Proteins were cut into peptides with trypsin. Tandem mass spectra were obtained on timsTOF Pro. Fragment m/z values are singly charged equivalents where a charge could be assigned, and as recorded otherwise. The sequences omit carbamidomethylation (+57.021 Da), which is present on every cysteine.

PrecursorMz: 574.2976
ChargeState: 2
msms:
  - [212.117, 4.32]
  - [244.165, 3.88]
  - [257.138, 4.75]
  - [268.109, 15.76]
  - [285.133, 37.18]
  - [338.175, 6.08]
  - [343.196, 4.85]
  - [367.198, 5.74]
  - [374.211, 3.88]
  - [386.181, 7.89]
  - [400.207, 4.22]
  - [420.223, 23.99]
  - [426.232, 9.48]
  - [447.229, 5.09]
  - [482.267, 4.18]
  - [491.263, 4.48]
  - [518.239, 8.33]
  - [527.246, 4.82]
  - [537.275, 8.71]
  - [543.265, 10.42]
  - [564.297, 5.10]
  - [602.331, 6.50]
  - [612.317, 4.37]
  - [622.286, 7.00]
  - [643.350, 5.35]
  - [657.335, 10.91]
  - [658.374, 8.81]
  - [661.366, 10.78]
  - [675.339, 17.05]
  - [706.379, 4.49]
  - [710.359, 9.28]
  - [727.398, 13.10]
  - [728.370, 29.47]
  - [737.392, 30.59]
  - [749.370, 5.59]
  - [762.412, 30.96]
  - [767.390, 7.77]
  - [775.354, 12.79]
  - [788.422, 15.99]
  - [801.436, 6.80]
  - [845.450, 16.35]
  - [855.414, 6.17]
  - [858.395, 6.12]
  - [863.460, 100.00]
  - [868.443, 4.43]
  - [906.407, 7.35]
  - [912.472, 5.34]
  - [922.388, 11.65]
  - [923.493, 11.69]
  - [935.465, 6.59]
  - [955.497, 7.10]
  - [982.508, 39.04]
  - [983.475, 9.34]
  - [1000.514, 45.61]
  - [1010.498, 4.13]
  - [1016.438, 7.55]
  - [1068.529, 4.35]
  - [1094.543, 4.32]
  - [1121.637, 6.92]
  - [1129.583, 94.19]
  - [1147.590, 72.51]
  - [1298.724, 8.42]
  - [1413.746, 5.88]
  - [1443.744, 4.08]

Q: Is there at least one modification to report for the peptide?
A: No, nothing to report.

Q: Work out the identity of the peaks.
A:
* 257.138 = a2
* 285.133 = b2
* 343.196 = internal TGLA
* 386.181 = b3
* 420.223 = y3
* 491.263 = y4
* 643.350 = y6-H2O
* 657.335 = b6
* 661.366 = y6
* 710.359 = b7-H2O
* 728.370 = b7
* 762.412 = y7
* 845.450 = y8-H2O
* 863.460 = y8
* 982.508 = y9-H2O
* 983.475 = b9-H2O
* 1000.514 = y9
* 1147.590 = parent

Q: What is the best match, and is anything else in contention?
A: FHTTGLAWSK
Match probability: 99%
Also possible: -

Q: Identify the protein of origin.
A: Adenylyl cyclase-associated protein 1 (Cap1, P40124), residues 199 to 208.

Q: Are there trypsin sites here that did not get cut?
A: Missed cleavages: none.

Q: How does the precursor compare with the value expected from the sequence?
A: theoretical_mz=574.2984; error=-1.3 ppm.